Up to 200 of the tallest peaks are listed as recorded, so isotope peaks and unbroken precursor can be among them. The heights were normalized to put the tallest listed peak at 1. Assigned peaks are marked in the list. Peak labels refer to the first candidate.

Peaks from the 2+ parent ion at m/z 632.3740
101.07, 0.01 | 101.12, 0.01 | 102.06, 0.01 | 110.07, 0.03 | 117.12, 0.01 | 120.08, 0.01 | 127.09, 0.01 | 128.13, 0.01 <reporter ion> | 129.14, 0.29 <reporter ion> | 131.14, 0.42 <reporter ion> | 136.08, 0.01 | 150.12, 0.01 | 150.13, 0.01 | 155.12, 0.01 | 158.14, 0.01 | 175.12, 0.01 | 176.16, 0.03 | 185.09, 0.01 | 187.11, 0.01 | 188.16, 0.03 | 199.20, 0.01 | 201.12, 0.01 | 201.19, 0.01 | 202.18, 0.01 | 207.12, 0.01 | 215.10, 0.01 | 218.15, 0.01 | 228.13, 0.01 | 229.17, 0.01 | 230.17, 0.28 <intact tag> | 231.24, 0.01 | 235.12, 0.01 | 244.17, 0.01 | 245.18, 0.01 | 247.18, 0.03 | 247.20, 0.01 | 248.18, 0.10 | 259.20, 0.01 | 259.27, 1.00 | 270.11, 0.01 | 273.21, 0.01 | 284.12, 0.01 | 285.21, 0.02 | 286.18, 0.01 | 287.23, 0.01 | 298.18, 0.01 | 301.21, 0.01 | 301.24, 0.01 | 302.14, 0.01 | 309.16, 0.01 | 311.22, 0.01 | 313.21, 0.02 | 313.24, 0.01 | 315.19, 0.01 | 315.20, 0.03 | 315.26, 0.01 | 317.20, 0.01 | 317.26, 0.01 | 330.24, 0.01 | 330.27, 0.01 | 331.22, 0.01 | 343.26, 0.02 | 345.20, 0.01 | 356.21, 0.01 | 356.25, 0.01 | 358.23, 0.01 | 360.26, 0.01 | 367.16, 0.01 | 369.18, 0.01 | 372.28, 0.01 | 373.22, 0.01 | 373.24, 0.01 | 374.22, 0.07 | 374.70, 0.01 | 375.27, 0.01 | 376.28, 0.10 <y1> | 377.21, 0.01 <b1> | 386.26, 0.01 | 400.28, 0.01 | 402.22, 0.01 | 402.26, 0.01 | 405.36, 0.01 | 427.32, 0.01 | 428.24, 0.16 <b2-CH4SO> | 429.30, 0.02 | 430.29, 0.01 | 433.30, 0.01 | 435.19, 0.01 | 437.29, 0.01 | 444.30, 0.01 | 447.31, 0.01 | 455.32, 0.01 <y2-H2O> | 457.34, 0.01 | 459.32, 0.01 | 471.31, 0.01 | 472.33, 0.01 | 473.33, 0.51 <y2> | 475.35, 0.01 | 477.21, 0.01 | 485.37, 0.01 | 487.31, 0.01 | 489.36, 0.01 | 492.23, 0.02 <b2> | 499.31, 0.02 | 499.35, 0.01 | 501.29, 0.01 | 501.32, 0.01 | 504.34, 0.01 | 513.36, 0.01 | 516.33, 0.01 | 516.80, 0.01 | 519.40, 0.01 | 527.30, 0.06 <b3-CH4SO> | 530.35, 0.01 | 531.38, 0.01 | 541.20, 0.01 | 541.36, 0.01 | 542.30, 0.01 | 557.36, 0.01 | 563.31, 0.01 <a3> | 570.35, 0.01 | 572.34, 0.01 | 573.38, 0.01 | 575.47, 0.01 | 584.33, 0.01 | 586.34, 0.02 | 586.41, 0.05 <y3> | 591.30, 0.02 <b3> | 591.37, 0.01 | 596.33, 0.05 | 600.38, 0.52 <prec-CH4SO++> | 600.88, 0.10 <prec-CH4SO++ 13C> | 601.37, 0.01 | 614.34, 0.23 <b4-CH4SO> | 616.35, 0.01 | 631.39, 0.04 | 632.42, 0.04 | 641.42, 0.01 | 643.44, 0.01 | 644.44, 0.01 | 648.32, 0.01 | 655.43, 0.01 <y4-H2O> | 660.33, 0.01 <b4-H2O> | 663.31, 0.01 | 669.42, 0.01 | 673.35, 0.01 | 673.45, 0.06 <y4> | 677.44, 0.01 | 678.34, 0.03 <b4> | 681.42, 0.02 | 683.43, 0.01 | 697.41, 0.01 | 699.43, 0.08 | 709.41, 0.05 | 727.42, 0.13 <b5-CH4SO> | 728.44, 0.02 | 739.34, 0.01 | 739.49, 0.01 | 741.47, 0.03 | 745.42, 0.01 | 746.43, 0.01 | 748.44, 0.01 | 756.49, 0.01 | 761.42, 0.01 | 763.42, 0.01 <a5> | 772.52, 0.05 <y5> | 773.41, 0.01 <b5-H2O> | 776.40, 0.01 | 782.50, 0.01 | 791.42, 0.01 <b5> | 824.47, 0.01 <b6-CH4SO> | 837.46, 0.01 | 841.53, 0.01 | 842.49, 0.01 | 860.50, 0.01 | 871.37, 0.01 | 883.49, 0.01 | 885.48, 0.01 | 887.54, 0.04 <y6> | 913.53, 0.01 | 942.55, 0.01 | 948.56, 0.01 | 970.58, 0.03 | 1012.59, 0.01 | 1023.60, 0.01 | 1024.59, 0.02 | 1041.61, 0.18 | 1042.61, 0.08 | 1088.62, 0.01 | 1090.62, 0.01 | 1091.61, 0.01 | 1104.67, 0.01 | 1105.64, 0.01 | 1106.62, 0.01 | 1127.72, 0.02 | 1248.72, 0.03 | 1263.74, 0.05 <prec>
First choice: [TMT6plex]-M[Oxidation]DVSIPK[TMT6plex], firm, 99%
PTMs: a TMT 6/10/11-plex tag on the N-terminus, oxidation on M1 and a TMT 6/10/11-plex tag on K7; Formula: C50[13C]8H100N10[15N]2O16S; Error: +1.9 ppm; Matched intensity: 53%; Bond coverage: 6 of 6; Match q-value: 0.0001; Protein match: Uncharacterized protein YkgA (ykgA, O34497); Precursor neutral mass: 1262.733 Da; Stretches of unproven order: none

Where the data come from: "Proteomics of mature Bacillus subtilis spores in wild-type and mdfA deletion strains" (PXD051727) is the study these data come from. The sample was taken from Bacillus subtilis PY79. Conditions of this sample: strain: PY79; material: mature spores; extract: high pH reversed-phase peptide fraction; fraction: 4. Proteins were cut into peptides with trypsin. MS instrument: Orbitrap Fusion.